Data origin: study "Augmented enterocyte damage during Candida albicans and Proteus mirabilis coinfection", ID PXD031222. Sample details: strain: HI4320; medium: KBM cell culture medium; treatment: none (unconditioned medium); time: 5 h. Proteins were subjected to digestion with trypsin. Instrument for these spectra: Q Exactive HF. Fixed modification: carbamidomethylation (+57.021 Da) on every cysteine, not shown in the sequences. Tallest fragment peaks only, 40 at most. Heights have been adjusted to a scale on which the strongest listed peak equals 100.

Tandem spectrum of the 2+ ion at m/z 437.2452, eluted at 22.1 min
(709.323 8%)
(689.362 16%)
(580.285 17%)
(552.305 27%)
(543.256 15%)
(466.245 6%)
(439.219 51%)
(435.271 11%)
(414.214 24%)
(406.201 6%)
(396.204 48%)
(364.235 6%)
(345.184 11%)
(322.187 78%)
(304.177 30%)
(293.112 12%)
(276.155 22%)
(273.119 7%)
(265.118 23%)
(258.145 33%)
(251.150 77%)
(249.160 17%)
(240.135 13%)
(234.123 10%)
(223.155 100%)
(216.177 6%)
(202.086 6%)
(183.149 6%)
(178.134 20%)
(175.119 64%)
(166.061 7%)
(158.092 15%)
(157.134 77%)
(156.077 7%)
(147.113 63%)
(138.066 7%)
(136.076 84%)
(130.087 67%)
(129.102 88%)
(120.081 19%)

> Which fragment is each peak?
  147.113 y1 +K
  276.155 y2 +E
  439.219 y3 +Y
  552.305 y4 +I
  689.362 y5 +H
  345.184 y5(2+)
  322.187 b3 +AIH
  435.271 b4 +I
  129.102 y1-H2O
  130.087 y1-NH3
  258.145 y2-H2O
  304.177 b3-H2O
  157.134 a2
  223.155 internal IH-CO
  251.150 internal IH
  265.118 internal YE-CO
  293.112 internal YE
  364.235 internal IHI
  414.214 internal HIY
  543.256 internal HIYE
  136.076 imm Y

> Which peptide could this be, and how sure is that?
AIHIYEK
Confidence in the match: very strong

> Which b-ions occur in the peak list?
b3 and b4.